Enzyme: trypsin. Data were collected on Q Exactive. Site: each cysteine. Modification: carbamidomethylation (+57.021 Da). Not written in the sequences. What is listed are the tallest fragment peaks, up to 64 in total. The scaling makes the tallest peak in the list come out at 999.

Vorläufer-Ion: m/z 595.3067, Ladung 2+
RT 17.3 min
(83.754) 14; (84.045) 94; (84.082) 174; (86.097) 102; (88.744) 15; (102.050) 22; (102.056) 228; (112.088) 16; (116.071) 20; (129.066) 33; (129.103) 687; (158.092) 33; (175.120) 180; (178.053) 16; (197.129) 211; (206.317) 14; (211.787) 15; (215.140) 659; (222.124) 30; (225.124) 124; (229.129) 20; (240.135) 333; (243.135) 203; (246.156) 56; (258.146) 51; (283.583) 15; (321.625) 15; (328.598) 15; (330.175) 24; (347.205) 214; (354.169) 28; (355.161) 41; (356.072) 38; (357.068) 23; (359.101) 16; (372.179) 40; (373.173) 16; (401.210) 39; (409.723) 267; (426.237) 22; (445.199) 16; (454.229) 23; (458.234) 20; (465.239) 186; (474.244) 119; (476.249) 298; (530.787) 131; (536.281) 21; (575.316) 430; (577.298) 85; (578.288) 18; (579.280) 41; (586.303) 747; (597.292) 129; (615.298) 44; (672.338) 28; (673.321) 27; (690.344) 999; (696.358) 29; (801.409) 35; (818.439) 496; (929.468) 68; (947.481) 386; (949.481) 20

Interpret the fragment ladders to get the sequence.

The 2+ precursor at m/z 595.3067 corresponds to a neutral mass of 1188.599 Da.

y series, reading in from the C-terminus, initial value water plus a proton (19.018):
y1 175.120: +156.102 = R
y2 246.156: +71.036 = A
y3 347.205: +101.049 = T
y4 476.249: +129.044 = E
y5 575.316: +99.067 = V
y6 690.344: +115.028 = D
y7 818.439: +128.095 = K
y8 947.481: +129.042 = E
Beyond the last y ion, up to the whole peptide (MH+): 242.13 = perhaps E + L/I, or K + N (order unknown)

In the b series, reading runs from the N-terminus and begins at a proton (1.007):
b2 243.135: +242.128 = perhaps E + L/I, or K + N (order unknown)
b3 372.179: +129.044 = E
b5 615.298: +243.119 = perhaps D + K, or G + W, or R + S (order unknown)

These singly charged ions give only part of the sequence: [242.128 Da]EKDVETAR.

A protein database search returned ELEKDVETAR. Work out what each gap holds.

242.128 = EL (calculated 242.127)
The peptide's calculated mass is 1188.599 Da.

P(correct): 99%
What each peak is: y1 at 175.120 | y2 at 246.156 | y3 at 347.205 | y4 at 476.249 | y5 at 575.316 | y6 at 690.344 | y7 at 818.439 | y7²⁺ at 409.723 | y8 at 947.481 | y8²⁺ at 474.244 | y9²⁺ at 530.787 | b2 at 243.135 | b3 at 372.179 | b5 at 615.298 | y1-NH3 at 158.092 | y2-NH3 at 229.129 | y3-NH3 at 330.175 | y4-H2O at 458.234 | y6-H2O at 672.338 | y6-NH3 at 673.321 | y7-NH3 at 801.409 | y7-NH3²⁺ at 401.210 | y8-H2O at 929.468 | y8-H2O²⁺ at 465.239 | b2-H2O at 225.124 | b3-H2O at 354.169 | b5-H2O at 597.292 | b6-H2O at 696.358 | a1 at 102.056 | a2 at 215.140 | prec-H2O²⁺ at 586.303 | internal-EK-H2O at 240.135 | internal-EK at 258.146 | internal-EKD-H2O at 355.161 | internal-EKD at 373.173 | imm E-H2O at 84.045 | imm K-NH3 at 84.082 | imm L/I at 86.097 | imm R-NH3 at 112.088